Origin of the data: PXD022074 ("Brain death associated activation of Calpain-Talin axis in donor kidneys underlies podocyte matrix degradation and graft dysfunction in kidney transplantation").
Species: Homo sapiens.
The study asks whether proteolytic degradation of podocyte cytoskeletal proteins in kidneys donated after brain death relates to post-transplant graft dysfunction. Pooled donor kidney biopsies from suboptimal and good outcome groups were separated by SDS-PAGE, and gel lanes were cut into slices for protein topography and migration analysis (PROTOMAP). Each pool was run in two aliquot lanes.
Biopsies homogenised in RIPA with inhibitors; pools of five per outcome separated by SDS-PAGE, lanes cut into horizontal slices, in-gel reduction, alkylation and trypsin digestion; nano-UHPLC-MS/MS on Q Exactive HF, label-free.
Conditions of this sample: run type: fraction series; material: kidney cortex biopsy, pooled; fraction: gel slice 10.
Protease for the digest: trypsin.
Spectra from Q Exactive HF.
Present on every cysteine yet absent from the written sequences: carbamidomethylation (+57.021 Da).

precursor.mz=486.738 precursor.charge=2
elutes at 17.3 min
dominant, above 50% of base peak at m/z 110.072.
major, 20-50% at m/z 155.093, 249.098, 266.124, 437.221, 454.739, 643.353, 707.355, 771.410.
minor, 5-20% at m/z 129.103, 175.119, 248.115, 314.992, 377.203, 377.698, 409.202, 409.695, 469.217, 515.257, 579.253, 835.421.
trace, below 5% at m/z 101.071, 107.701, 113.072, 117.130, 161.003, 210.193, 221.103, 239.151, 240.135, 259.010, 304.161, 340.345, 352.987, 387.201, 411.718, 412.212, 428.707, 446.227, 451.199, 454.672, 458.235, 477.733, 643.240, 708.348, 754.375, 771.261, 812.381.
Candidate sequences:
1) HQKQM[+15.9949]ER | 0.99
Modified residues: oxidation on M5 | Chemical formula: C38H65N15O13S | Theoretical neutral mass: 971.4607 Da | Protein: Moesin (MSN, P26038) | Protein positions: 314-320 | Taxon: Homo sapiens
Marked peaks: 110.072 (Imm-H), 643.353 (y5-CH4SO+), 454.739 (parent-CH4SO++), 771.410 (y6-CH4SO+), 266.124 (b2+), 249.098 (b2-NH3+), 707.355 (y5+), 175.119 (y1+), 515.257 (y4-CH4SO+), 835.421 (y6+), 579.253 (y4+), 409.202 (y6-H2O++), 409.695 (y6-NH3++), 248.115 (b2-H2O+), 304.161 (y2+), 387.201 (y3-CH4SO+), 477.733 (parent-H2O++), 451.199 (y3+), 101.071 (Imm-Q)